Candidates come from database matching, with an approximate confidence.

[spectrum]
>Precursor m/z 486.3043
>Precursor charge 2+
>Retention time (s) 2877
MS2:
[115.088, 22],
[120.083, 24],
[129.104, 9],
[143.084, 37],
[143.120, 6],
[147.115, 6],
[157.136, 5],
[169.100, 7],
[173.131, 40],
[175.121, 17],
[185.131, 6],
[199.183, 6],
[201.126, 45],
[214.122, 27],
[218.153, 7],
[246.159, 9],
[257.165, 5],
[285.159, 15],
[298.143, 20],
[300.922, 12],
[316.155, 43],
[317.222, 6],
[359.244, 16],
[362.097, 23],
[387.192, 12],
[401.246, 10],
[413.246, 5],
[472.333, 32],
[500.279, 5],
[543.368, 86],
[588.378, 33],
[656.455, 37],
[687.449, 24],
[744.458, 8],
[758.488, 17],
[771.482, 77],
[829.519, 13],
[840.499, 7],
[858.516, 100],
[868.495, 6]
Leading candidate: ISDIALIAR 0.99
Formula: C43H78N12O13
Monoisotopic mass: 970.5811 Da
Precursor mass error: +13.3 ppm
Explained intensity: 63%
Bond coverage: 8 of 8
Order not fixed by the main ion series: none
Peak assignments: 157.136 is int(IA-CO) | 173.131 is a2 | 175.121 is y1 | 185.131 is int(IA) | 201.126 is b2 | 246.159 is y2 | 298.143 is b3-H2O | 316.155 is b3 | 359.244 is y3 | 387.192 is int(SDIA) | 413.246 is int(DIAL) | 472.333 is y4 | 500.279 is b5 | 543.368 is y5 | 656.455 is y6 | 771.482 is y7 | 840.499 is y8-H2O | 858.516 is y8

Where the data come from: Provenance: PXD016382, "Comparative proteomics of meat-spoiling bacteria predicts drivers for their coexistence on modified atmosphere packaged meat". Sample conditions: material: bacterial cells; medium: meat simulation medium; time: exponential growth phase. Protein cleavage by trypsin. For these measurements the instrument was Q Exactive HF-X and fragmentation was done by HCD.